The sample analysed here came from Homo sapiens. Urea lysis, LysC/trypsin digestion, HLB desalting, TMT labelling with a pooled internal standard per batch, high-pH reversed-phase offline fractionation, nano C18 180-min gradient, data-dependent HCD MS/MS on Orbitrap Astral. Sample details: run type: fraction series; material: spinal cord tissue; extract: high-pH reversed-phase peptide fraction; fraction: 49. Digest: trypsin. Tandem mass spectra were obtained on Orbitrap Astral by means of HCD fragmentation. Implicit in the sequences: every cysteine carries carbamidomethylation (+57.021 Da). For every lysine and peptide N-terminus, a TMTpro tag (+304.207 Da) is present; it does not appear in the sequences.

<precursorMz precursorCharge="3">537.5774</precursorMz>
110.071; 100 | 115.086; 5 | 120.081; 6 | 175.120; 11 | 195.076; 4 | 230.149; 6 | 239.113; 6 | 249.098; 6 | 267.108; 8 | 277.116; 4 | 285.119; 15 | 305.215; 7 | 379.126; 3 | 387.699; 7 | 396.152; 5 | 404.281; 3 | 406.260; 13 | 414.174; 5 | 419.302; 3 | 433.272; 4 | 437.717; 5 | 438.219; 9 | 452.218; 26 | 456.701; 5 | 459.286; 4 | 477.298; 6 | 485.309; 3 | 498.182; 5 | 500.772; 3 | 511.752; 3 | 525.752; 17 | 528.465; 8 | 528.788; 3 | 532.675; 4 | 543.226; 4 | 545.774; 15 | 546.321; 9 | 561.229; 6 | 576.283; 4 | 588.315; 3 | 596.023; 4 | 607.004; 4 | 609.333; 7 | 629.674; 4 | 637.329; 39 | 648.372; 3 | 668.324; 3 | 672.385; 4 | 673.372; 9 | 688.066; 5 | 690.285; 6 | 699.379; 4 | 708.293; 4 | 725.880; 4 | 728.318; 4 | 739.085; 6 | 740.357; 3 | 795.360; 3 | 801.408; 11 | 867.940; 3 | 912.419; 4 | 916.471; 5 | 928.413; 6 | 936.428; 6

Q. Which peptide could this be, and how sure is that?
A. TACHEFFEHE 99%

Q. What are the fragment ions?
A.
- imm. H, 110.071
- imm. F, 120.081
- y2-H2O, 267.108
- int(EF), 277.116
- y2, 285.119
- tag ion, 305.215
- b4(2+), 387.699
- y3-H2O, 396.152
- b1, 406.260
- int(HEF), 414.174
- b5(2+), 452.218
- b2-H2O, 459.286
- b2, 477.298
- b6(2+), 525.752
- y4, 561.229
- a3, 609.333
- b3, 637.329
- y5-H2O, 690.285
- y5, 708.293

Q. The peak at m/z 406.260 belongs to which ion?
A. The identity of the m/z 406.260 peak is b1: the first residue (T), charge 1+.

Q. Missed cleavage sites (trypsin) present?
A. No missed cleavages.

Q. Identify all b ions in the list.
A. b1, b2, b3, b4, b5 and b6.